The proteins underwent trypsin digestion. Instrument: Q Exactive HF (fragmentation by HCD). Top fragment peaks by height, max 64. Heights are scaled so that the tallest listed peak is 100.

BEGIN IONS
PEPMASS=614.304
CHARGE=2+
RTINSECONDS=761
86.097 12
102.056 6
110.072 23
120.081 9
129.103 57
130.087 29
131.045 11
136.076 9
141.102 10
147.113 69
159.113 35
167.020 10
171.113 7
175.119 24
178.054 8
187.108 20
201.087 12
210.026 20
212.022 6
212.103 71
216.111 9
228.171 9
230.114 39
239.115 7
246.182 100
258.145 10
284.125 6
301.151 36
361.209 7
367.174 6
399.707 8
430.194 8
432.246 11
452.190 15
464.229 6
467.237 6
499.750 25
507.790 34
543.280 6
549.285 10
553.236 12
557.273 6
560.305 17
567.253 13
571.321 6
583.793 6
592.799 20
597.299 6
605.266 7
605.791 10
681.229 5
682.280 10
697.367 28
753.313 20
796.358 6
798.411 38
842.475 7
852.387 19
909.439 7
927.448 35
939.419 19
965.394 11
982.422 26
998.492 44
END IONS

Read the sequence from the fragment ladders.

The neutral mass of the precursor (m/z 614.304, 2+) is 1226.593 Da.

y ions, from the C-terminus, starting at water plus a proton (19.018):
y1 147.113: +128.095 = K
y2 246.182: +99.069 = V
y3 361.209: +115.027 = D
y4 432.246: +71.037 = A
y5 560.305: +128.059 = Q
y6 697.367: +137.062 = H
y7 798.411: +101.044 = T
y8 927.448: +129.037 = E
y9 998.492: +71.044 = A
Mass difference, last y ion to MH+: 229.11 = tentatively Q + T, order unknown

Take a proton (1.007) as the start and read the b series from the N-terminus:
b1 131.045: +130.038 = S with the terminal +43.01
b2 230.114: +99.069 = V
b3 301.151: +71.037 = A
b4 430.194: +129.043 = E
b(n) 796.358: +366.164 = a stretch of undetermined residues
b(n) 982.422: +186.064 = tentatively W, or A + D, or E + G, order unknown
What remains between the final b ion and the whole peptide (MH+, less water)? 227.17 = tentatively K + V, order unknown

Matched to (carb)-SVAETHQADVK, 1226.589 Da calc.

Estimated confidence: probable
Assigned peaks:
147.113  y1
246.182  y2
361.209  y3
432.246  y4
560.305  y5
697.367  y6
798.411  y7
399.707  y7(2+)
927.448  y8
464.229  y8(2+)
998.492  y9
499.750  y9(2+)
549.285  y10(2+)
131.045  b1
230.114  b2
301.151  b3
430.194  b4
796.358  b7
982.422  b9
129.103  y1-H2O
130.087  y1-NH3
228.171  y2-H2O
543.280  y5-NH3
909.439  y8-H2O
212.103  b2-H2O
965.394  b9-NH3
605.791  prec-NH3(2+)
171.113  int VA
201.087  int AE
239.115  int TH
367.174  int THQ
452.190  int HQAD
102.056  immonium E
110.072  immonium H